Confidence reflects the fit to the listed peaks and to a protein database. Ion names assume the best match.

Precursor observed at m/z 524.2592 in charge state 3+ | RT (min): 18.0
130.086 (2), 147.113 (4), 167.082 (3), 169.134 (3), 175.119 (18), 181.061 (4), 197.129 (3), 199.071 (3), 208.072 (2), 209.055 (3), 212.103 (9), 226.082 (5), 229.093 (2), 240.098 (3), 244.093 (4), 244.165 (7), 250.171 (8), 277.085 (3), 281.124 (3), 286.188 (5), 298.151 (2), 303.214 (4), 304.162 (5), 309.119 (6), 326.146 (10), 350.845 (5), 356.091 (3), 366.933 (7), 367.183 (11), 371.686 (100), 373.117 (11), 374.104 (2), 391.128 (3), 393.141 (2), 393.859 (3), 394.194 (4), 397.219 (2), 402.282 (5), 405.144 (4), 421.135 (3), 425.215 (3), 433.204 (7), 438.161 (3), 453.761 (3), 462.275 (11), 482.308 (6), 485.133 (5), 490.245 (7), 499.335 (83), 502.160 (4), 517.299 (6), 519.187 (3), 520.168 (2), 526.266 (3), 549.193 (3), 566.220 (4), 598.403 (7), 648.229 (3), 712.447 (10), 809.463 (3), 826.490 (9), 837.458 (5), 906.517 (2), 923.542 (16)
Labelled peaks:
175.119 y1
303.214 y2
402.282 y3
499.335 y4
250.171 y4^2+
598.403 y5
712.447 y6
826.490 y7
923.542 y8
462.275 y8^2+
244.093 b2
391.128 b3
520.168 b4
648.229 b5
286.188 y2-NH3
482.308 y4-NH3
809.463 y7-NH3
906.517 y8-NH3
453.761 y8-NH3^2+
226.082 b2-H2O
373.117 b3-H2O
374.104 b3-NH3
502.160 b4-H2O
169.134 internal VP-CO
197.129 internal VP
212.103 internal PN
229.093 internal NN
277.085 internal M[+15.9949]E
326.146 internal PNN
405.144 internal M[+15.9949]EQ
425.215 internal PNNV
519.187 internal NM[+15.9949]EQ
Rank 1: ENM[+15.9949]EQPNNVPVKR (0.99)
Mods: oxidation on M3
Elemental formula: C64H107N21O23S
Calculated mass: 1569.7569 Da
Matched intensity: 53%
Bonds covered: 11 of 12
Observed mass: 1569.756 Da

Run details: The sample was obtained from Homo sapiens. Sample details: clinical group: histologically normal; time: fetal; material: heart; extract: SDS-PAGE gel protein fractionation; method: gel fractionation, LTQ Orbitrap Velos; fraction: 08. The protease here was trypsin. Fragmentation: HCD.